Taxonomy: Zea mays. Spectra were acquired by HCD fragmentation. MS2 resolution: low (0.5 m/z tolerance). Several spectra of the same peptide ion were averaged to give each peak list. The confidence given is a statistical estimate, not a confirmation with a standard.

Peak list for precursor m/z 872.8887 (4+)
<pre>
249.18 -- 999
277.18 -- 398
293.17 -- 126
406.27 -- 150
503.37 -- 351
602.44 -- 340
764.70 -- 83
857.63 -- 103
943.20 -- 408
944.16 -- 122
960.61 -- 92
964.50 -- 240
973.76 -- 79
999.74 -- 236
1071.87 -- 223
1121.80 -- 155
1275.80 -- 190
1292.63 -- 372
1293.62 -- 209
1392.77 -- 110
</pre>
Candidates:
- LYEEPKDPM(ox)QDELGNQGHVSMNNEDVGGQNK (0.85)
- anything else (0.15)
Elemental formula: C143H222N42O56S2 | Share of listed intensity explained: 81% | Bonds covered: 10 of 30
Fragment annotation:
m/z 503.37: y(5)
m/z 602.44: y(6)
m/z 960.61: y(9)
m/z 1292.63: y(12)
m/z 857.63: y(16)^2
m/z 943.20: y(18)^2
m/z 999.74: y(19)^2
m/z 1121.80: y(21)^2
m/z 1071.87: y(29)^3
m/z 277.18: b(2)
m/z 406.27: b(3)
m/z 249.18: a(2)
m/z 1293.62: y(12) 13C